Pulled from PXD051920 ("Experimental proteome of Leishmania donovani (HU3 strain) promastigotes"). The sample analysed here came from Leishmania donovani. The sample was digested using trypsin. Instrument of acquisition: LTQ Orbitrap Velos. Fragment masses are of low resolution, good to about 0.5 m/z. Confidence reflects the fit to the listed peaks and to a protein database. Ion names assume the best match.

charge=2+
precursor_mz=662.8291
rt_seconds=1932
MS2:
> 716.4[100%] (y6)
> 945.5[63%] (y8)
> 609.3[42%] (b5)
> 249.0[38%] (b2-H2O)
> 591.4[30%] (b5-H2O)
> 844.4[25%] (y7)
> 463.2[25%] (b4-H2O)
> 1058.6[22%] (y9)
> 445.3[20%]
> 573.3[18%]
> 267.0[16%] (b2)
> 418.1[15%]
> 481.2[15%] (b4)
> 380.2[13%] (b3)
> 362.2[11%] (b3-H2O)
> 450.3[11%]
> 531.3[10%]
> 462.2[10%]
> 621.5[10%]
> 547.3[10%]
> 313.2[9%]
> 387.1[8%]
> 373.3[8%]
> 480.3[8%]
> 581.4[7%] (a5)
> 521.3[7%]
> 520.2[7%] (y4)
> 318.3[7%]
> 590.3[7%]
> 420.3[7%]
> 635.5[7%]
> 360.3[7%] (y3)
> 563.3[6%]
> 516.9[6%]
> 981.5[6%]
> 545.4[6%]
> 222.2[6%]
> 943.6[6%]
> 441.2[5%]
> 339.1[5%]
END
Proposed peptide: EHITQPVC(+57.02)NAR
Match confidence: very strong
PTMs: carbamidomethylation on C8; Formula: C54H89N19O18S; Error: +6.2 ppm; Intensity explained: 66%; Backbone bonds with an ion: 6 of 10; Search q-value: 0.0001; Precursor neutral mass: 1323.644 Da; Residues the ladder does not order: E1-H2, P6-V7, N9-R11